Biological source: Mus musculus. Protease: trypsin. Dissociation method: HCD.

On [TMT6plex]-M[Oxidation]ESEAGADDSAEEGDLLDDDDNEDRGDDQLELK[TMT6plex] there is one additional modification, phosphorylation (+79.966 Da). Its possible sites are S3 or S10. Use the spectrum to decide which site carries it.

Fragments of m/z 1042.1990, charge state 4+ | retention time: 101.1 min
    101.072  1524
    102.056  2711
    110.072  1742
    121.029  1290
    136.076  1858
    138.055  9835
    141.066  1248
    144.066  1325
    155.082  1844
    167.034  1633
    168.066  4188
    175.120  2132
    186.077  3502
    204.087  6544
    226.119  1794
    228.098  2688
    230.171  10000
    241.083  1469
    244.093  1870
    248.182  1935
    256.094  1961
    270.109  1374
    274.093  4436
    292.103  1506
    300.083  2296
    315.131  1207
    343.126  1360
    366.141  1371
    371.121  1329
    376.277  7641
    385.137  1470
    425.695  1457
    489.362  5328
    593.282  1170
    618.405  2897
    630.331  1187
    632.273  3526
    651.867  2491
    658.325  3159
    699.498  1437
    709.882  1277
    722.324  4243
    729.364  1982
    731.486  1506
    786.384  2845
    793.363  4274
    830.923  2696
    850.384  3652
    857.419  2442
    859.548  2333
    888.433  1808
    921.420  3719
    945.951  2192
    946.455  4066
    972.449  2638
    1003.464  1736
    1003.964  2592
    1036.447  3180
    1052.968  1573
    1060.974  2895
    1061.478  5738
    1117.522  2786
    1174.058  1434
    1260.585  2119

Modification site S10, peptide [TMT6plex]-M[Oxidation]ESEAGADDS[Phospho]AEEGDLLDDDDNEDRGDDQLELK[TMT6plex]. The assignment to S10 agrees with b4 at 722.324, b5 at 793.363 and b7 at 921.420, while the assignment to S3 does not.

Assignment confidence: 0.99
Peak annotations: 101.072 imm. Q, 102.056 imm. E, 230.171 intact tag, 244.093 internal GAD, 315.131 internal AGAD, 376.277 y1, 489.362 y2, 593.282 b3, 618.405 y3, 651.867 y9^2, 658.325 b4-64, 722.324 b4, 729.364 b5-64, 731.486 y4, 786.384 b6-64, 793.363 b5, 830.923 y12^2, 850.384 b6, 857.419 b7-64, 859.548 y5, 888.433 y13^2, 921.420 b7, 945.951 y14^2, 946.455 y14^2+i, 972.449 b8-64, 1003.464 y15^2, 1003.964 y15^2+i, 1036.447 b8, 1060.974 y16^2, 1061.478 y16^2+i, 1117.522 y17^2, 1174.058 y18^2